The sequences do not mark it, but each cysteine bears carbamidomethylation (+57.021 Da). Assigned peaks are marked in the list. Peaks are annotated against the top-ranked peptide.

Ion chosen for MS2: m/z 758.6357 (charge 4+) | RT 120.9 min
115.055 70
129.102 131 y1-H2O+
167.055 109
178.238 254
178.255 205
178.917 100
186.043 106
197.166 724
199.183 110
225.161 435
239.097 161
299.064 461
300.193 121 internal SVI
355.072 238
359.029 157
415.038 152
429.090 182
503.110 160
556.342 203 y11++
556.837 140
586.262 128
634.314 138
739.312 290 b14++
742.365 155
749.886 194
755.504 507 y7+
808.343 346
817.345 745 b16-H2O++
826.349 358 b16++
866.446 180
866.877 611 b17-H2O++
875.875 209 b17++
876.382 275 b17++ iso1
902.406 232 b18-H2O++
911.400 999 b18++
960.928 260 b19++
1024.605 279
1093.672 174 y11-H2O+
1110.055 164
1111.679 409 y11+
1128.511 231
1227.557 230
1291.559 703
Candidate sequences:
  SEDSTHGPSVDHLDSSVAVPTSAPVSVILK | 60%
Neutral mass: 3030.514 Da

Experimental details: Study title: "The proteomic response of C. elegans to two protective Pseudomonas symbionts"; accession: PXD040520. The sample was prepared from Caenorhabditis elegans. Sample details: material: whole body; genotype: wild type; treatment: Pseudomonas lurida MYb11; time: 12 h post L4 (young adult); medium: peptone-free medium plates. Peptides were generated by digestion with trypsin. MS instrument: Orbitrap Fusion Lumos | fragmentation: HCD.